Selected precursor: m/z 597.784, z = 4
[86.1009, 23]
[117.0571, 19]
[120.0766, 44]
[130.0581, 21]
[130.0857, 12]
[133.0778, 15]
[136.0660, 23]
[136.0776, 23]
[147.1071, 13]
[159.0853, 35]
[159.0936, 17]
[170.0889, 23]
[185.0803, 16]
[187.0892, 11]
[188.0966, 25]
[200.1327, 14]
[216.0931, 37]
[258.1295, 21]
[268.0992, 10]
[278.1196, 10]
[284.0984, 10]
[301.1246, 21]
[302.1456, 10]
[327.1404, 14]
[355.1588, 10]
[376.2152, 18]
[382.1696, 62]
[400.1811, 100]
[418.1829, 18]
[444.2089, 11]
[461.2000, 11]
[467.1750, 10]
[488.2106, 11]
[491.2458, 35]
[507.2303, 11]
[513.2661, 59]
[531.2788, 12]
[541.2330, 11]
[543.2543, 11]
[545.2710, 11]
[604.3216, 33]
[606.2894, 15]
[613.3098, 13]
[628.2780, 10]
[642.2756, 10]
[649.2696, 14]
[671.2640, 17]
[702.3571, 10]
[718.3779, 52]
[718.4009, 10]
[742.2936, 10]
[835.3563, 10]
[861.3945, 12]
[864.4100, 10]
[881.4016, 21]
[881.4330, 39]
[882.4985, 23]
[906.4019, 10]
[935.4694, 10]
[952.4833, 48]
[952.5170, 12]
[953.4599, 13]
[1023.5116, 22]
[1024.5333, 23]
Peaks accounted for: {"y1 +K": 147.11, "y3 +TQ": 376.22, "y4 +D": 491.25, "y5 +L": 604.32, "y6 +N": 718.38, "y7 +Y": 881.43, "y8 +A": 952.48, "y9 +A": 1023.51, "b2 +[+57.0215]-SA": 216.09, "b4 +TT": 418.18, "b5 +L": 531.28, "y1-NH3": 130.09, "y7-NH3": 864.41, "y8-NH3": 935.47, "b4-H2O": 400.18, "b5-H2O": 513.27, "b9-H2O": 861.39, "a2": 188.10, "int(WN)": 301.12, "int(NLDT)": 444.21, "Y immonium": 136.08, "W immonium": 159.09}
Top hit: [+57.0215]-SATTLFGSGWNWAAYNLDTQK
How sure: 70%

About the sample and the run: Digest: trypsin.